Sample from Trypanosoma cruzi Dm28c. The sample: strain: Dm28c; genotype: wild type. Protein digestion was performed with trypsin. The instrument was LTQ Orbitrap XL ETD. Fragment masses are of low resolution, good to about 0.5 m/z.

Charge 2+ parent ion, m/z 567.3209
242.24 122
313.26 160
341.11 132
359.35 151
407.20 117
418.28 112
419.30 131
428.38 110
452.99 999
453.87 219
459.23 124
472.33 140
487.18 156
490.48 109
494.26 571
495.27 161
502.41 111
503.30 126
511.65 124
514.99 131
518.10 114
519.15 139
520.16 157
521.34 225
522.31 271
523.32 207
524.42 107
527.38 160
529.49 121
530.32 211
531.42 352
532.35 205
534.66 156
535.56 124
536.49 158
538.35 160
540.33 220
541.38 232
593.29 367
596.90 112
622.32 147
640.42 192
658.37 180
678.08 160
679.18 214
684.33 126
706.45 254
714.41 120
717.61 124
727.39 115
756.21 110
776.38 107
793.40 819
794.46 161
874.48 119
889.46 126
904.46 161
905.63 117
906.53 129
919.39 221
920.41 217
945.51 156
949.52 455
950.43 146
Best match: AIGVSLVSMTR, probability 0.99
Formula: C48H88N14O15S | Precursor mass error: -0.2 ppm | Share of listed intensity explained: 34% | Backbone bonds with an ion: 7 of 10 | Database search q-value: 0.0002 | Observed mass: 1132.627 Da | Order not fixed by the main ion series: A1-I2, M9-R11
Peak assignments: 793.40 is y7; 494.26 is y4; 949.52 is y9; 593.29 is y5; 706.45 is y6; 541.38 is b6; 640.42 is b7; 794.46 is y7 M+1; 495.27 is y4 M+1; 313.26 is a4; 950.43 is y9 M+1; 341.11 is b4; 242.24 is b3; 874.48 is y8-H2O; 407.20 is y3; 727.39 is b8; 776.38 is y7-NH3